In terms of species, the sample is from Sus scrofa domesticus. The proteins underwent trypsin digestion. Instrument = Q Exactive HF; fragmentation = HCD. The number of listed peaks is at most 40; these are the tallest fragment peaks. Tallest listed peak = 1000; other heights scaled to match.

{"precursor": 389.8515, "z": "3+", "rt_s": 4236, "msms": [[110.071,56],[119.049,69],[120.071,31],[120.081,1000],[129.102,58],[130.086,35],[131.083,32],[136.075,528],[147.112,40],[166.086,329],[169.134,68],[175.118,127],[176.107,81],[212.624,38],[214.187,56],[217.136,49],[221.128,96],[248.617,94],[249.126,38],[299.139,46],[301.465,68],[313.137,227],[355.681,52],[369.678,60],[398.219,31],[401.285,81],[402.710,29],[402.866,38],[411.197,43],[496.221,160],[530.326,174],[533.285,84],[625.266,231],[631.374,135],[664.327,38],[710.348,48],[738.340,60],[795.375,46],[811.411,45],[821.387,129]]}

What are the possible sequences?
SRHDELTYF (confidence 0.95)

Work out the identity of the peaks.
{"166.086": "y1", "496.221": "b4", "248.617": "b4 2+", "625.266": "b5", "313.137": "b5 2+", "369.678": "b6 2+", "821.387": "b7-H2O", "411.197": "b7-H2O 2+", "110.071": "imm(H)", "120.081": "imm(F)", "136.075": "imm(Y)"}

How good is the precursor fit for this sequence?
The m/z calculates to 389.8525, so the error is -2.5 ppm.

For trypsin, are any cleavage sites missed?
1, located after R2.

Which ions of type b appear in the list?
b4, b5 and b6.

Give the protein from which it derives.
Cystatin-B (CSTB, Q29290), residues 90 to 98 (not unique: other genes encoding it, 3).